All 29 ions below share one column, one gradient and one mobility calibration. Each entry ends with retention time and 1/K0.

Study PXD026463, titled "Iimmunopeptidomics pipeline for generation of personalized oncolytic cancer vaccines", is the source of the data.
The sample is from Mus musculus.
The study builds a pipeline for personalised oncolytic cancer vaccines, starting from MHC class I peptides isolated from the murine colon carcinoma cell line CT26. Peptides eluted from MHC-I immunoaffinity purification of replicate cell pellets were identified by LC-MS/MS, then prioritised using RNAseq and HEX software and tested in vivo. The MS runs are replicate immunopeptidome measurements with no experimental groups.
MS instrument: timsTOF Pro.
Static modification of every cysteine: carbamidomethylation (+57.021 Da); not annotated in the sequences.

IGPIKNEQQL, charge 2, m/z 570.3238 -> 1/K0 0.907, RT 14.9 min
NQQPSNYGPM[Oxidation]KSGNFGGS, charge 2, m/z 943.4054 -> 1/K0 1.119, RT 12.2 min
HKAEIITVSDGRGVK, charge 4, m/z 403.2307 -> 1/K0 0.778, RT 10.1 min
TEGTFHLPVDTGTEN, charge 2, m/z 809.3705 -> 1/K0 1.048, RT 20.6 min
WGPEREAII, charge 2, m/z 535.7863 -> 1/K0 0.853, RT 19.7 min
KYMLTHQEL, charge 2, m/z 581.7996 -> 1/K0 0.926, RT 12.8 min
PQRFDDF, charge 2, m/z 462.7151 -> 1/K0 0.809, RT 16.1 min
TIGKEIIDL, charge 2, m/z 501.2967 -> 1/K0 0.866, RT 21.4 min
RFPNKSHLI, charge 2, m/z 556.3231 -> 1/K0 0.940, RT 10.7 min
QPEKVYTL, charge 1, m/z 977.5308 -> 1/K0 0.856, RT 14.0 min
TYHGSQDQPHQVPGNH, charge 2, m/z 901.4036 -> 1/K0 1.104, RT 3.6 min
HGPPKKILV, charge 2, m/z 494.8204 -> 1/K0 0.896, RT 9.2 min
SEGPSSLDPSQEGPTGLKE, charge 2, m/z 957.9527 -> 1/K0 1.139, RT 17.4 min
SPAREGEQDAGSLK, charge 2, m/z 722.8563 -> 1/K0 1.063, RT 9.1 min
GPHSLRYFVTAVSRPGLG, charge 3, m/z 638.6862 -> 1/K0 0.919, RT 19.8 min
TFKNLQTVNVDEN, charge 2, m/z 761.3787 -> 1/K0 1.043, RT 16.4 min
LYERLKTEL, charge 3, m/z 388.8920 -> 1/K0 0.758, RT 15.3 min
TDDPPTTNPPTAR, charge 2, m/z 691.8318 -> 1/K0 0.976, RT 11.0 min
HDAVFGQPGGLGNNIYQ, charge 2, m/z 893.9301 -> 1/K0 1.095, RT 20.8 min
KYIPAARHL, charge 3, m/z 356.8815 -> 1/K0 0.727, RT 9.6 min
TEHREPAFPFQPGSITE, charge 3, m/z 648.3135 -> 1/K0 0.818, RT 21.1 min
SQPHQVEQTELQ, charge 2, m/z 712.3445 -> 1/K0 1.015, RT 11.2 min
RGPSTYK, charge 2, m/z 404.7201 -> 1/K0 0.764, RT 8.8 min
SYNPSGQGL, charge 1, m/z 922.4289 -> 1/K0 1.136, RT 14.7 min
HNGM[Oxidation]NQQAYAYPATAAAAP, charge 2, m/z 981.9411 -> 1/K0 1.170, RT 15.5 min
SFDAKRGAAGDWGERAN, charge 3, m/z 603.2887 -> 1/K0 0.842, RT 11.8 min
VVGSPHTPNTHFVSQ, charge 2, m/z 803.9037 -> 1/K0 1.067, RT 16.0 min
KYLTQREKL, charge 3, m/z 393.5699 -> 1/K0 0.752, RT 8.6 min
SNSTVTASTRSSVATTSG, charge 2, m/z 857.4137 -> 1/K0 1.092, RT 10.7 min